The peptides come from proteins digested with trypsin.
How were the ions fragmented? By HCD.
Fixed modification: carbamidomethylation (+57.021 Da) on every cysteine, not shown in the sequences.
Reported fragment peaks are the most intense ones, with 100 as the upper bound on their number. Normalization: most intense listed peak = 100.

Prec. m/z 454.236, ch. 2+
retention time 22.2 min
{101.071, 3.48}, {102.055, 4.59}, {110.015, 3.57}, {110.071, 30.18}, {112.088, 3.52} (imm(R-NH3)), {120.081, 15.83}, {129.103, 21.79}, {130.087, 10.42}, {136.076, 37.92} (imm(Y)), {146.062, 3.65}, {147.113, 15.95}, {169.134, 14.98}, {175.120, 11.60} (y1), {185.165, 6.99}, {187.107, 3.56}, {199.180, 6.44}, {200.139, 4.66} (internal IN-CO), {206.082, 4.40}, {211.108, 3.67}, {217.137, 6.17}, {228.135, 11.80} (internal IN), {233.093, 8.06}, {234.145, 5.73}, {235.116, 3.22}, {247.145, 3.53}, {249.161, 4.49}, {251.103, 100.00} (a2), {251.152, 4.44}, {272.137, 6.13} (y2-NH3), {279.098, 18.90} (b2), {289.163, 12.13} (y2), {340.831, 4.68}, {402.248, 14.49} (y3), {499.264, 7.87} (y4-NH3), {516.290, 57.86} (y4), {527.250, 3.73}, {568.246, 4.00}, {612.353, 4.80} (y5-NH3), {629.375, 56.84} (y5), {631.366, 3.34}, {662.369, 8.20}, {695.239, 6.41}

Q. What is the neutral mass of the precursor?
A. Evaluating 2 × (m/z − 1.00728) gives 906.457 Da.

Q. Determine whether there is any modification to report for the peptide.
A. The answer is no.

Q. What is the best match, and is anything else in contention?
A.
  DYININR (confidence 99%)

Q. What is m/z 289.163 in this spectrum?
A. The identity of the m/z 289.163 peak is y2: the last 2 residues (NR), charge 1+.

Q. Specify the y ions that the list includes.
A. y1, y2, y3, y4 and y5.

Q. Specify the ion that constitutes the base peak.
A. m/z: 251.103 | Ion: a2 | Description: the first 2 residues (DY), charge 1+, minus CO

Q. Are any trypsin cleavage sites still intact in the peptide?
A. Count: 0.